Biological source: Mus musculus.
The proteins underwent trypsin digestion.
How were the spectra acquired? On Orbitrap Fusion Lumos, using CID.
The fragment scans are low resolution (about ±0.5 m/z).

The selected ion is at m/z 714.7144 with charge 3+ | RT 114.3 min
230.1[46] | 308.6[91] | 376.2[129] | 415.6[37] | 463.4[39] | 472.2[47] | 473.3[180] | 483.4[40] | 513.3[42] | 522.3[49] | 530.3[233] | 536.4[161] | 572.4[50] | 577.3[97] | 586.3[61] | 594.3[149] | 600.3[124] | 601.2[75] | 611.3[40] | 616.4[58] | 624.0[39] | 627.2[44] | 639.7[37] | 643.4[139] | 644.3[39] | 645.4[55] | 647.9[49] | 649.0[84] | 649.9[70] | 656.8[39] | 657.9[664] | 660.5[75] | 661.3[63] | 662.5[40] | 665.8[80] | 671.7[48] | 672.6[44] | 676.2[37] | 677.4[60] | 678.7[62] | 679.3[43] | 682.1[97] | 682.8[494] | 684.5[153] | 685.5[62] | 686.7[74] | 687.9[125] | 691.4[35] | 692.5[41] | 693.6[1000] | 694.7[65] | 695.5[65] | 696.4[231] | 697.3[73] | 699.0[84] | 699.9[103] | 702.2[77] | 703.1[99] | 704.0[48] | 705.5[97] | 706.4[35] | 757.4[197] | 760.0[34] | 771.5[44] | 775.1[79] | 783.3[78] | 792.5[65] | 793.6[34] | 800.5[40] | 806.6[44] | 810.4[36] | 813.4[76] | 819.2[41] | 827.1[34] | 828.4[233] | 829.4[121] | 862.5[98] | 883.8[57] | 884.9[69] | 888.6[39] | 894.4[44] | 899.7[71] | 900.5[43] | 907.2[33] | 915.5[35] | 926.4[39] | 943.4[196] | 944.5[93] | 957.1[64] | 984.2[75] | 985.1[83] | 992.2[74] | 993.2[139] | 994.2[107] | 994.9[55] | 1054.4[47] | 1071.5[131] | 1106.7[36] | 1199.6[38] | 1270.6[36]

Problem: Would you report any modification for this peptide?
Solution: Yes - a TMT 6/10/11-plex tag on the N-terminus, dioxidation on W12 and a TMT 6/10/11-plex tag on K13.

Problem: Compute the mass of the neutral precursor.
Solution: That works out to 2141.121 Da: (m/z − 1.00728) × 3.

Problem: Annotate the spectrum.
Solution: b3^2 (308.6), y1 (376.2), a2 (473.3), y6^2 or b7^2 (536.4), y2-NH3 (577.3), y2 (594.3), b8^2 or y7^2 (600.3), b3 (616.4), y8^2 (656.8), b9^2 (657.9), b10-H2O^2 (684.5), b10^2 (693.6), y3 (757.4), y4 (828.4), y4+i (829.4), y5 (943.4), y5+i (944.5), y6 (1071.5)

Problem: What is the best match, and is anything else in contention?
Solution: [TMT6plex]-DRDITLQQDAYW[Dioxidation]K[TMT6plex] (prob. 90%)

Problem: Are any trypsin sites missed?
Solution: The number of missed sites is 1: after R2.